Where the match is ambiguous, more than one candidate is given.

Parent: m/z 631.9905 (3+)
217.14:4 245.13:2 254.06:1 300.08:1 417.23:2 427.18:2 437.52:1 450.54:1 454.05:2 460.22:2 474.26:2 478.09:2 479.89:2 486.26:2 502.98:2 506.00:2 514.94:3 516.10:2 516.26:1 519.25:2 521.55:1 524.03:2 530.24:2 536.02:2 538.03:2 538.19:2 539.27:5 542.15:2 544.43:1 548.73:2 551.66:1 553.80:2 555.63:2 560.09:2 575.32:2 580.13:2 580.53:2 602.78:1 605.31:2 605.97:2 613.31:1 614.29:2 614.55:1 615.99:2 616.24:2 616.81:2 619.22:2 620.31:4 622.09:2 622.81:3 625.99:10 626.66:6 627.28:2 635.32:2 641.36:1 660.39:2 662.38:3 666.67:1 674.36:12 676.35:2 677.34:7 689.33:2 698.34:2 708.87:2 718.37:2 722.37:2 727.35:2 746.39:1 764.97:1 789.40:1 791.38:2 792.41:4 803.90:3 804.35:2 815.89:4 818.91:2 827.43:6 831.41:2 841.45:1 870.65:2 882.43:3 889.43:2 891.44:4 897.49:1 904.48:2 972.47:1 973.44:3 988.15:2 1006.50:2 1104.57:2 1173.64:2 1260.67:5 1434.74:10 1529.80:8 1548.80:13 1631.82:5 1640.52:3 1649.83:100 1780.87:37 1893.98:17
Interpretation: IMTNSSVEKIDTTGNGVK
How sure: 99%
Mods: none; Intensity explained: 53%; Cleavages seen: 11 of 17; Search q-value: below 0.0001; Measured neutral mass: 1892.950 Da; Order not shown by the fragments: V7-K9, G14-K18
Peak assignments: 245.13 = b2, 460.22 = b4, 474.26 = y5, 486.26 = internal EKID, 575.32 = y6, 625.99 = prec-18(3+), 674.36 = y13(2+), 676.35 = y7, 708.87 = y14-18(2+), 791.38 = y8, 815.89 = b16-18(2+), 882.43 = y17-17(2+), 904.48 = y9, 972.47 = b9-18, 1260.67 = y12, 1434.74 = y14, 1548.80 = y15, 1631.82 = y16-18, 1649.83 = y16, 1780.87 = y17

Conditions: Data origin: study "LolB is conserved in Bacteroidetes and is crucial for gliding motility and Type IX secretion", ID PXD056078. Organism(s): Flavobacterium johnsoniae. Peptides were produced with trypsin as the protease. MS instrument: timsTOF Pro.